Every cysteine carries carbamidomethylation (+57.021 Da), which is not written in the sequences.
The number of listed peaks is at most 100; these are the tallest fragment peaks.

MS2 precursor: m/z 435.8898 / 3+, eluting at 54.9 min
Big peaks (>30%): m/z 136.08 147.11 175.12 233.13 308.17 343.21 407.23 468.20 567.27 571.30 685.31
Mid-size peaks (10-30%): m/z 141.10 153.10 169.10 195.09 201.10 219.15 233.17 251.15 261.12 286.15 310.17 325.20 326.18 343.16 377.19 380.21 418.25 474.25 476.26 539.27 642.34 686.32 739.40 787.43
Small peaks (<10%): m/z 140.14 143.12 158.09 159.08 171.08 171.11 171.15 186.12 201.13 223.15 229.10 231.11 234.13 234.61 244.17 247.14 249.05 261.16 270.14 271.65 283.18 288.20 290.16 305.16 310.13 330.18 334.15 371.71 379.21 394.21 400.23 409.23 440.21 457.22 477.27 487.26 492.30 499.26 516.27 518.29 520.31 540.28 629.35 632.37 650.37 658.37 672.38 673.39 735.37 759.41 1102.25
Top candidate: HGICVPAPMPAR - confident
Formula: C56H92N18O14S2
Precursor error: -0.5 ppm
Bond coverage: 9 of 11
Taxon: Cupriavidus metallidurans
Residues whose order the peaks leave open: H1-G2, P10-A11
Identified fragments: 141.10 -> int PA-28; 143.12 -> int GI-28; 158.09 -> y1-17; 169.10 -> int PA; 171.11 -> int GI; 175.12 -> y1; 195.09 -> b2; 201.10 -> int PM-28; 229.10 -> int PM; 234.61 -> b4^2; 286.15 -> y5^2; 290.16 -> b3-18; 308.17 -> b3; 325.20 -> y3-18; 326.18 -> y3-17; 343.21 -> y3; 440.21 -> a4; 457.22 -> y4-17; 468.20 -> b4; 474.25 -> y4; 567.27 -> b5; 571.30 -> y5; 642.34 -> y6; 735.37 -> b7; 739.40 -> y7

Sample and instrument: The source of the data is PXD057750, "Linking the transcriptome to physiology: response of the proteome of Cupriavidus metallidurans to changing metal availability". Sampled organism(s): Cupriavidus metallidurans CH34. Sample details: medium: Tris-buffered mineral salt medium with sodium gluconate. Digested with trypsin. Instrument: Orbitrap Exploris 480, HCD.